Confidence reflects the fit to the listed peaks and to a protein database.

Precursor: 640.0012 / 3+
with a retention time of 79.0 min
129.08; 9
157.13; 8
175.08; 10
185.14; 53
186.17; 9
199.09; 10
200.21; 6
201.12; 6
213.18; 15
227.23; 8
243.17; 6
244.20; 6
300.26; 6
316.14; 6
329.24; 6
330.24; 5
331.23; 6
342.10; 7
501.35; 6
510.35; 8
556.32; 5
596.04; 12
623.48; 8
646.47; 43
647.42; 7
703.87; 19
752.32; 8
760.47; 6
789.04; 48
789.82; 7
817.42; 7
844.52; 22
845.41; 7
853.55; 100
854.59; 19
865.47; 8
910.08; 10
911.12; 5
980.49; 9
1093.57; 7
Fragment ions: y1 175.08 | a2 185.14 | b2 213.18 | y2 331.23 | b3 342.10 | y11^2 596.04 | y12^2 646.47 | y13^2 703.87 | y14^2 760.47 | y15^2 789.04 | y16-H2O^2 844.52 | y16^2 853.55 | y17^2 910.08
Suggested sequence: VIEGLDTGLLGMCVGERR
Confidence: confident
Competing matches: none
Intensity explained: 63%
Backbone bonds with an ion: 9 of 17
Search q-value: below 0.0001
From protein: peptidylprolyl isomerase (fkbp10.L, Q9I8P8)
Location: 417-434
Taxon: Xenopus laevis

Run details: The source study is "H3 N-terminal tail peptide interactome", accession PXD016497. The specimen is from Xenopus laevis. The sample: material: egg extract; extract: biotinylated H3.3 N-terminal tail peptide pull-down, streptavidin beads. The digestion used trypsin. Spectra were acquired by HCD fragmentation; the instrument was Orbitrap Fusion. Fragments were measured at unit resolution, so match them within 0.5 m/z.